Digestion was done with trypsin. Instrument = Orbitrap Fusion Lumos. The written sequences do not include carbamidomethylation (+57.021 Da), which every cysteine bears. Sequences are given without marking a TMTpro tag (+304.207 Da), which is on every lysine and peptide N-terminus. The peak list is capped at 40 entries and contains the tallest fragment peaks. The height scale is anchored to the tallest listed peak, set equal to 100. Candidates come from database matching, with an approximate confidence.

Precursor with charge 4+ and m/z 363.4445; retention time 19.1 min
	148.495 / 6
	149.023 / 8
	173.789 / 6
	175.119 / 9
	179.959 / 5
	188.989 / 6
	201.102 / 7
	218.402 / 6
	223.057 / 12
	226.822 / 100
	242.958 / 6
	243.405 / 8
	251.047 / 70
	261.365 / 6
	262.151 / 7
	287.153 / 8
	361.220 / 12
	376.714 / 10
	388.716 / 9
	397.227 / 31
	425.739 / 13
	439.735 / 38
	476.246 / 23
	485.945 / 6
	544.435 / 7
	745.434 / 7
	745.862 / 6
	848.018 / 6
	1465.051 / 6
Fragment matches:
175.119 → y1 +R
262.151 → y2 +S
361.220 → y3 +V
476.246 → y4 +D
287.153 → y5^2 +P
439.735 → b6^2
Hits: {"RGESSGPDVSR": "high, 99%"}
Mods: only the fixed ones
Formula: C52[13C]7H100N18[15N]2O22
Precursor error: -0.5 ppm
Share of listed intensity explained: 22%
Precursor neutral mass: 1449.749 Da
Stretches of unproven order: R1-G6